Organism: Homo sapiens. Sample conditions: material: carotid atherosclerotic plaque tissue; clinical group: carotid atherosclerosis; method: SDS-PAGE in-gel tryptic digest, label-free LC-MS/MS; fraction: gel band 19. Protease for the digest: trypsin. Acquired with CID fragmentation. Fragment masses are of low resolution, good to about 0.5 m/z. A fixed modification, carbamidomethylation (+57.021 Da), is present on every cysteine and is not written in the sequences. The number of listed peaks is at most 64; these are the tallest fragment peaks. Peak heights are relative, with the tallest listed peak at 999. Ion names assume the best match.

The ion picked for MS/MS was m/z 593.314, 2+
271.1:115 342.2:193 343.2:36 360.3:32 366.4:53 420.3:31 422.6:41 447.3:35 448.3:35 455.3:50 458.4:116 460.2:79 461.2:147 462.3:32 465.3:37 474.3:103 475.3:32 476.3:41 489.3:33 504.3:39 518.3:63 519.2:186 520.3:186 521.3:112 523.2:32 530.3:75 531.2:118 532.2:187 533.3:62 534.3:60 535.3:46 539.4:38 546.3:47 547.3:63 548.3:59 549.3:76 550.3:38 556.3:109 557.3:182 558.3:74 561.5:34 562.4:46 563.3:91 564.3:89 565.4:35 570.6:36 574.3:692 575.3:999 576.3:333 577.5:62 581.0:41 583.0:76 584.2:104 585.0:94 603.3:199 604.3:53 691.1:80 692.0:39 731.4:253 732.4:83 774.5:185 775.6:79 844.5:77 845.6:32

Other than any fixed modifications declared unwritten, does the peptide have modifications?
The answer is yes: formylation on the N-terminus.

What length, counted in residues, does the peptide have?
It has 11 residues.

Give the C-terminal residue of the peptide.
The residue is arginine (R).

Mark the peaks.
360.3 [y4]; 474.3 [y5 +N]; 603.3 [y6 +E]; 731.4 [y7 +K]; 844.5 [y8 +L]; 458.4 [y9^2+ +A]; 271.1 [b2 +(fo)-LE]; 342.2 [b3 +A]; 455.3 [b4 +L]; 584.2 [precursor-18^2+]; 475.3 [y5 isotope]; 604.3 [y6 isotope]; 732.4 [y7 isotope]; 845.6 [y8 isotope]

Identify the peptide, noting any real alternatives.
(fo)-LEALKENGGAR - strong

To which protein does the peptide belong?
Apolipoprotein A-I (APOA1, P02647), residues 202 to 212.

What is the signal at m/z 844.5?
For m/z 844.5, the assignment is y8: the last 8 residues (LKENGGAR), charge 1+.